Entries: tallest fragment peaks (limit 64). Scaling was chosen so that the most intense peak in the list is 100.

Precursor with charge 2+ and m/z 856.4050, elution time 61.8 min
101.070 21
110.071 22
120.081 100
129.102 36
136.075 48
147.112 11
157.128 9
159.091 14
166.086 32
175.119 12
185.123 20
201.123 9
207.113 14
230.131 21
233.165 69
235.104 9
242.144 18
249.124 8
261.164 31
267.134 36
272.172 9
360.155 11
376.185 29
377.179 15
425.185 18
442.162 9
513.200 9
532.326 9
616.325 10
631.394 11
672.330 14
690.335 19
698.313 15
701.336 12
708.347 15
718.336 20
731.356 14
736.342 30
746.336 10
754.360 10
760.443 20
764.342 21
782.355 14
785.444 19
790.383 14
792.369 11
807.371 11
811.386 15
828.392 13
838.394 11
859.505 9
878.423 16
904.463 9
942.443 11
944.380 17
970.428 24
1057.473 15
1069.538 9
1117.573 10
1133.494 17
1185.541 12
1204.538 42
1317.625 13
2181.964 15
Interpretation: FLDMGKDYYALQTF
Certainty: 0.99
PTMs: none; Chemical formula: C81H114N16O23S; Theoretical neutral mass: 1710.7963 Da; Bond coverage: 9 of 13; Cleavage: one end was not made by the enzyme; Stretches of unproven order: F1-L2, M4-D7
Matched peaks: 101.07 (Imm-Q), 120.08 (Imm-F), 136.08 (Imm-Y), 166.09 (y1), 233.17 (a2), 249.12 (y2-H2O), 261.16 (b2), 267.13 (y2), 376.19 (b3), 377.18 (y3-H2O), 442.16 (DYY internal), 513.20 (DYYA internal), 807.37 (b7), 942.44 (a8), 970.43 (b8), 1133.49 (b9), 1204.54 (b10), 1317.63 (b11)

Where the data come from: Peptides were generated by digestion with trypsin.